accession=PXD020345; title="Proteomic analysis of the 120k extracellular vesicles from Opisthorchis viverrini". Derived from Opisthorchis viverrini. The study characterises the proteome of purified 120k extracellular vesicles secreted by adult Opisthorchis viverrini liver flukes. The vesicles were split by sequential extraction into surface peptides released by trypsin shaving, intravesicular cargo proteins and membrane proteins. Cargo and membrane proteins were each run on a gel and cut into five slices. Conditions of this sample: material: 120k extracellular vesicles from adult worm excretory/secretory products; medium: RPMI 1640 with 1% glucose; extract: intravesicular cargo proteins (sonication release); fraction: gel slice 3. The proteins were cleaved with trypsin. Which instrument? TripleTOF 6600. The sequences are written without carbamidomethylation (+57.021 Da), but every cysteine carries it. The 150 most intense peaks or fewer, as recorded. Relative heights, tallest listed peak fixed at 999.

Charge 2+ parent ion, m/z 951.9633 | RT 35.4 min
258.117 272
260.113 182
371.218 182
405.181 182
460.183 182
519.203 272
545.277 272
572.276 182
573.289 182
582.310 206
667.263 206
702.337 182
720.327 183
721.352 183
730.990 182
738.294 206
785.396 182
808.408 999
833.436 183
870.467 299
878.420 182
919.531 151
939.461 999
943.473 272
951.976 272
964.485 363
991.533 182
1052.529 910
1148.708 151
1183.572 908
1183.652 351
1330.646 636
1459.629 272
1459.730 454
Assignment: LAMQEFMIMPTGATSFK
Match probability: 0.90
Formula: C85H135N19O24S3; Calculated monoisotopic mass: 1901.9089 Da; Precursor error: +1.6 ppm; Share of listed intensity explained: 64%
Matched peaks:
808.41 y8
939.46 y9
1052.53 y10
1183.57 y11
1330.65 y12
1459.73 y13
573.29 b5
720.33 b6
964.49 b8
721.35 y13-H2O^2+
785.40 y14-H2O^2+
702.34 b6-H2O
545.28 a5
943.47 p-NH3^2+
405.18 internal QEF
460.18 internal AMQE